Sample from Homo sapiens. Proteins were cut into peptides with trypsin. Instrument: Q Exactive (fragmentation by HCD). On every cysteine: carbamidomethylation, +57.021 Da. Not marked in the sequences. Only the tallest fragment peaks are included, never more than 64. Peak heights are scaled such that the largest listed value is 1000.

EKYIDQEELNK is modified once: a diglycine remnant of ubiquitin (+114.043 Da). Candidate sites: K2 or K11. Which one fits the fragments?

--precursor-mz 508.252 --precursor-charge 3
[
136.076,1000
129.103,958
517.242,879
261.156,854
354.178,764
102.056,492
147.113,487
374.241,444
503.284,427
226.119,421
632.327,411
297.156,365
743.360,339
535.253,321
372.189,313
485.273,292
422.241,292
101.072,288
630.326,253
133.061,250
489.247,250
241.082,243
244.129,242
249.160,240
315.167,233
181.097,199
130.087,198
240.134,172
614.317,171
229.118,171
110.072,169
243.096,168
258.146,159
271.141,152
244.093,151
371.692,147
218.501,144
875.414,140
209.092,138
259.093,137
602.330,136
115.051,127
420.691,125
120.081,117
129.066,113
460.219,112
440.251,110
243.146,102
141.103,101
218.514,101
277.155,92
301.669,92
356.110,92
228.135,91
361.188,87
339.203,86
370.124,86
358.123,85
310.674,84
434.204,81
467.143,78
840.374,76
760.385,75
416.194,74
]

The modification resides on K2; written in full, EK[+114.0429]YIDQEELNK. Fits K2, not K11: y1 at 147.113, y3 at 374.241 and y4 at 503.284.

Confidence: almost certain, 99%
Peak annotations:
y1 147.113
y2 261.156
y3 374.241
y4 503.284
y5 632.327
y6 760.385
y7 875.414
b2 372.189
b3 535.253
y1-H2O 129.103
y1-NH3 130.087
y2-H2O 243.146
y2-NH3 244.129
y4-H2O 485.273
y5-H2O 614.317
y6-NH3 743.360
y6-H2O++ 371.692
b2-H2O 354.178
b3-H2O 517.242
b4-H2O 630.326
a1 102.056
internal LN 228.135
internal ID 229.118
internal EE-H2O 241.082
internal DQ 244.093
internal YI-CO 249.160
internal EE 259.093
internal YI 277.155
Q immonium 101.072
Y immonium 136.076